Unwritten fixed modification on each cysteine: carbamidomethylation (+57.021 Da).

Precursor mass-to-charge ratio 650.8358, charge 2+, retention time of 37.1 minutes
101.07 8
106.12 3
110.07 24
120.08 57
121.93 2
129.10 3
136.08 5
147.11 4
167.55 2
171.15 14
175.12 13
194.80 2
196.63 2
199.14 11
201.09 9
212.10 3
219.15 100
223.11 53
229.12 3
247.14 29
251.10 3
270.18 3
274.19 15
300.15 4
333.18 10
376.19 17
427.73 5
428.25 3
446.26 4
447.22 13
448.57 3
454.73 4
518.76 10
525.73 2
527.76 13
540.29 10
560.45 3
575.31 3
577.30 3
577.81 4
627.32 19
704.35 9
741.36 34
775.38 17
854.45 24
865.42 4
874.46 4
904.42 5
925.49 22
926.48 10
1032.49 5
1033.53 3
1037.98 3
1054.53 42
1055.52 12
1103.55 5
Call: FVEALNSHEVR (confident)
Chemical formula: C57H89N17O18
Theoretical neutral mass: 1299.6571 Da
Precursor error: -0.1 ppm
Explained intensity: 68%
Backbone bonds with an ion: 9 of 10
Protein: nicotinate-nucleotide diphosphorylase (carboxylating) (F7218_02170, A0A7K1NZN9)
Organism: Helicobacter pylori
Measured neutral mass: 1299.657 Da
Fragment assignments:
* 110.07 = immonium H
* 120.08 = immonium F
* 175.12 = y1
* 201.09 = internal EA
* 219.15 = a2
* 229.12 = internal VE
* 247.14 = b2
* 274.19 = y2
* 300.15 = internal VEA
* 376.19 = b3
* 427.73 = y7^2
* 447.22 = b4
* 454.73 = y8-NH3^2
* 518.76 = y9-H2O^2
* 527.76 = y9^2
* 540.29 = y4
* 577.30 = y10^2
* 577.81 = y10^2+i
* 627.32 = y5
* 741.36 = y6
* 854.45 = y7
* 925.49 = y8
* 1054.53 = y9
Likely interfering peptide: VVASAVANGSLDAK (2+), giving y1 147.11, b2 199.14, b3 270.18, y3 333.18, b5 428.25, y4 446.26, y9 874.46

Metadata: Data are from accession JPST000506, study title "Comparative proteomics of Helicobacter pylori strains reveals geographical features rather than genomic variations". Conditions of this sample: organism: Helicobacter pylori. Enzymatic digestion was performed using trypsin.